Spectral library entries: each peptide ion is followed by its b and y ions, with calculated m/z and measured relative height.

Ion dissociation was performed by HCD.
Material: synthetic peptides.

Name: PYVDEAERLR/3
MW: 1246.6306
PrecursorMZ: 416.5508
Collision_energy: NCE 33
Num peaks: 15
175.119 13 y1
222.656 6 y3++
261.123 8 b2
288.203 4 y2
322.696 13 y5++
387.217 45 y6++
444.304 3 y3
444.730 18 y7++
475.219 2 b4
494.265 66 y8++
573.347 1 y4
575.796 100 y9++
644.384 1 y5
773.426 1 y6
888.453 3 y7

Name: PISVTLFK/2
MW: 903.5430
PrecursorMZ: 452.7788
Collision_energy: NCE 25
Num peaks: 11
147.113 6 y1
211.144 24 b2
294.181 7 y2
298.176 4 b3
407.265 2 y3
498.292 2 b5
508.313 4 y4
607.381 5 y5
611.376 2 b6
694.413 100 y6
807.497 26 y7

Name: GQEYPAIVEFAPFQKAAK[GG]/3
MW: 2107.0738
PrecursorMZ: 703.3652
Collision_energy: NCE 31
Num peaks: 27
186.087 68 b2
261.156 26 y1
315.130 43 b3
332.193 11 y2
403.230 6 y3
452.256 37 y7++
478.193 4 b4
487.775 5 y8++
531.325 14 y4
561.309 1 y9++
646.283 2 b6
659.383 10 y5
675.364 5 y11++
731.906 2 y12++
759.367 9 b7
767.425 3 y13++
806.452 10 y6
815.951 30 y14++
858.436 5 b8
897.483 13 y15++
903.505 100 y7
974.542 27 y8
987.478 7 b9
1121.610 15 y9
1250.653 14 y10
1349.721 14 y11
1462.805 3 y12